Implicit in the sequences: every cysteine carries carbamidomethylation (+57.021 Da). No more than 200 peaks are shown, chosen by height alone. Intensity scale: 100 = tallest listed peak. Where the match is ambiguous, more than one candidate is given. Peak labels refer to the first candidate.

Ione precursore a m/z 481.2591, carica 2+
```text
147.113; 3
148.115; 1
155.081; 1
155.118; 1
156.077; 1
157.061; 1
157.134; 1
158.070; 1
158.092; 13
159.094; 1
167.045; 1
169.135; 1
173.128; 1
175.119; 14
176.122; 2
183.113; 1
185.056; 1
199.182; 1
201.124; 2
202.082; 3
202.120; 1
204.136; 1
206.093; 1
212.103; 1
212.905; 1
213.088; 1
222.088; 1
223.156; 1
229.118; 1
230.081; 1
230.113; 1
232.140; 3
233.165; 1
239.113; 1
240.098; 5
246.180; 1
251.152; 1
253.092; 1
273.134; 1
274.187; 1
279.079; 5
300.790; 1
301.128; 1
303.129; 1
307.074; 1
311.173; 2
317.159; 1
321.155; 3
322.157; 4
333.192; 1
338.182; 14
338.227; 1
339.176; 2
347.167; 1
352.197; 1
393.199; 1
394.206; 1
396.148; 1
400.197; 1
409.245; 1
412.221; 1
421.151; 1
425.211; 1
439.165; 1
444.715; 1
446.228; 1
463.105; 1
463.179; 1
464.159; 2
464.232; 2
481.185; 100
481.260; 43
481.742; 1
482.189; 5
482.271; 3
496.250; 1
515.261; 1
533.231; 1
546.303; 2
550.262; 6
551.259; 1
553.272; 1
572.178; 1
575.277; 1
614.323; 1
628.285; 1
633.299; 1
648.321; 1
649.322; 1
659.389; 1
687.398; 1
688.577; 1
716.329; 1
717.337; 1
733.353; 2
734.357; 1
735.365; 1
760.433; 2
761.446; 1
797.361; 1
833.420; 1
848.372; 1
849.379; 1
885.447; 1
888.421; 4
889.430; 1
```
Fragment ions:
147.113	y(1) +K
246.180	y(2) +V
409.245	y(3) +Y
546.303	y(4) +H
659.389	y(5) +L
760.433	y(6) +T
202.082	b(2) +SN
303.129	b(3) +T
553.272	b(5) +LH
716.329	b(6) +Y
185.056	b(2)-NH3
481.260	parent^2
148.115	y(1) isotope
717.337	b(6) isotope
Top candidate: SNTLHYVK (90%)
Elemental formula: C43H68N12O13 | Matched intensity: 19% | Cleavages seen: 6 of 7 | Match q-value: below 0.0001 | From protein: Xaa-Pro aminopeptidase 3 (Xpnpep3, B5DEQ3) | Position in protein: 310-317 | Neutral mass: 960.504 Da

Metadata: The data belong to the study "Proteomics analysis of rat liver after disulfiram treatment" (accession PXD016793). The specimen is from Rattus norvegicus. The sample: strain: Sprague-Dawley; material: liver; treatment: disulfiram; dose: 100 mg/kg body weight; medium: standard diet; time: 12 weeks. The proteins were cleaved with trypsin. Acquired on Q Exactive with HCD.